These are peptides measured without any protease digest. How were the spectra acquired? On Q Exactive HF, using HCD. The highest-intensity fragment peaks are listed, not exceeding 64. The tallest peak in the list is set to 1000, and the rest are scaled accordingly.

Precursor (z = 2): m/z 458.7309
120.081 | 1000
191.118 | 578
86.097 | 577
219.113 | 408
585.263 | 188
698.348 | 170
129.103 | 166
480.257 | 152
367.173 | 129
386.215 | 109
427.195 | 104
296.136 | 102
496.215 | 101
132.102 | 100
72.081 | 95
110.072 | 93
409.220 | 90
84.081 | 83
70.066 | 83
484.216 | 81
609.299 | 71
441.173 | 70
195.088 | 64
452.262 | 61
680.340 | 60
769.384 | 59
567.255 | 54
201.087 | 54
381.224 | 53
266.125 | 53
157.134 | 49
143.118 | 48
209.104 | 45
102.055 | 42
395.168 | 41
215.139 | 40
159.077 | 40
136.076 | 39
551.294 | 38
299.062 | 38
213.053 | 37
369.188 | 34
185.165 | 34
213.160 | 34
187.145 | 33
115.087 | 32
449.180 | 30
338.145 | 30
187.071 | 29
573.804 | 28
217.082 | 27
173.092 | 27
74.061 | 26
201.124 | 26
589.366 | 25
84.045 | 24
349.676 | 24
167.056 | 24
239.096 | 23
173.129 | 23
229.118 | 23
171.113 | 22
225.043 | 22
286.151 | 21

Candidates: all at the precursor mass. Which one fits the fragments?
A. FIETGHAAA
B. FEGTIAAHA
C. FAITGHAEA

C: FAITGHAEA. For the b and y ions, the match counts are 2 for A, 2 for B and 7 for C.

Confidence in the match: high
Identified fragments: immonium T 74.061; immonium E-H2O 84.045; immonium L/I 86.097; immonium E 102.055; immonium H 110.072; immonium F 120.081; int(TG) 159.077; int(IT-CO) 187.145; a2 191.118; int(GH) 195.088; y2-H2O 201.087; int(HA) 209.104; int(IT) 215.139; b2 219.113; int(GHA) 266.125; int(TGH) 296.136; int(HAE) 338.145; y7++ 349.676; int(TGHA) 367.173; int(GHAE) 395.168; int(ITGH) 409.220; y4 427.195; y5 484.216; y6-H2O 567.255; y6 585.263; y7 698.348; y8 769.384